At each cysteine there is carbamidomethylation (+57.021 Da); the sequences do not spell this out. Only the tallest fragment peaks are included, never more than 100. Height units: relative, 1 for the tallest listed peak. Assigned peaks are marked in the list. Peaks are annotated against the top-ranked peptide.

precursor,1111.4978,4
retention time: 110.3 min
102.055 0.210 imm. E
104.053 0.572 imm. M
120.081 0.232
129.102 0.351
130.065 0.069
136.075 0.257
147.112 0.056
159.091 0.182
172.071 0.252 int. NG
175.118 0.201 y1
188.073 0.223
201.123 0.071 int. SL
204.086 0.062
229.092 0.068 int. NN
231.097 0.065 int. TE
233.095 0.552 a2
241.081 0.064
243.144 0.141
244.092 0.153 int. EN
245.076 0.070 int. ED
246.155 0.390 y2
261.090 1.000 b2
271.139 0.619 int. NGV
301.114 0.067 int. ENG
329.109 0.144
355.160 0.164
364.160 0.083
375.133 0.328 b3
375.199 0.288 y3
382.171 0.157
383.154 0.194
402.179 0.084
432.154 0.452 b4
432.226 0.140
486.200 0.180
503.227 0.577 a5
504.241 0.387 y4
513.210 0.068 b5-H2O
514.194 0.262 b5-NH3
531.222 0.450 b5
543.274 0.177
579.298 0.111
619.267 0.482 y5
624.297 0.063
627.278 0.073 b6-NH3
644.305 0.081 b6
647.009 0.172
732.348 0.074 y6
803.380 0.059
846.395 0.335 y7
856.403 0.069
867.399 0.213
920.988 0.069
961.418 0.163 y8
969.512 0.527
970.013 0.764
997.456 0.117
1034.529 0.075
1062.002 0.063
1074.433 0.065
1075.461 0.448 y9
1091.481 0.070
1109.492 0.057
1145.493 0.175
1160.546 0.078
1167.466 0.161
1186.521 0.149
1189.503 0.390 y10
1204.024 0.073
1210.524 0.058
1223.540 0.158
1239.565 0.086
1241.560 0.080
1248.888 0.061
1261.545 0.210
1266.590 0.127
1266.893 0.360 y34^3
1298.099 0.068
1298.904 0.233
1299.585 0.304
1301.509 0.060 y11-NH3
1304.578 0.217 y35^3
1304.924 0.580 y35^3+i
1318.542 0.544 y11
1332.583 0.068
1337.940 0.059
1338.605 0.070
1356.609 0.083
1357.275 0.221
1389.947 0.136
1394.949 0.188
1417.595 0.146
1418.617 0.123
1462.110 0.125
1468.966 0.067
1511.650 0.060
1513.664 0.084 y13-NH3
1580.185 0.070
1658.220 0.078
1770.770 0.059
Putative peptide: MENGVLGNALEGVHVEEEEGEKTEDESLVENNDNIDEEAR selected as M+1 - 85%
Modifications: none | Formula: C180H285N51O78S | Backbone bonds with an ion: 16 of 39 | Protein match: Nuclear autoantigenic sperm protein (NASP, P49321) | Protein's organism: Homo sapiens

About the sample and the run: The sample comes from Homo sapiens. Sample conditions: method: strong cation exchange fractionation; extract: strong cation exchange peptide fraction; fraction: SCX fraction 5. Proteins were proteolysed with trypsin. MS2 fragmentation method: HCD.